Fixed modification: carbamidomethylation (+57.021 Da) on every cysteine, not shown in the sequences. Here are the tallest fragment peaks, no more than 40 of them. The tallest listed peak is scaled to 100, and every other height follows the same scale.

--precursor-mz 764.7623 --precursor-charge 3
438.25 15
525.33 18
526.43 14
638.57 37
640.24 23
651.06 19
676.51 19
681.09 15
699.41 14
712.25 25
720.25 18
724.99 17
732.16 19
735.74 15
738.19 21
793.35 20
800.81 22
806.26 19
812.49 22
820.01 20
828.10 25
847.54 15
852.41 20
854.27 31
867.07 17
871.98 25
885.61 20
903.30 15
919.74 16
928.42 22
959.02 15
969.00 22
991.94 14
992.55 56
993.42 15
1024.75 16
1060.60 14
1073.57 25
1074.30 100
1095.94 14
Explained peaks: y3 at 438.25; y4 at 525.33; y5 at 638.57; y17^2 at 919.74; y19^2 at 1024.75; b7 at 812.49; b16^2 at 828.10; b18^2 at 928.42; b19^2 at 992.55; b20^2 at 1073.57; y16-18^2 at 854.27
Possible identities:
1. MLLPIIMLTSGVANTVLSKYQ - 90%
Calculated monoisotopic mass: 2291.2633 Da; Matched intensity: 32%; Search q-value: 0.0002; Source protein: Uncharacterized protein C12G12.12 (SPAC12G12.12, Q09875); Residues the ladder does not order: M1-L2, L3-P4, I5-M7, L8-V16

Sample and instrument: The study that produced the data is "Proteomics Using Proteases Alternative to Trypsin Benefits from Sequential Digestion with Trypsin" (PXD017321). The sample analysed here came from Schizosaccharomyces pombe OY26. The sample: strain: oy26; material: whole cell lysate; extract: in-gel digest with AspN. Cleavage enzyme: Asp-N. These are CID spectra acquired on LTQ Orbitrap Elite. Fragments were measured at unit resolution, so match them within 0.5 m/z.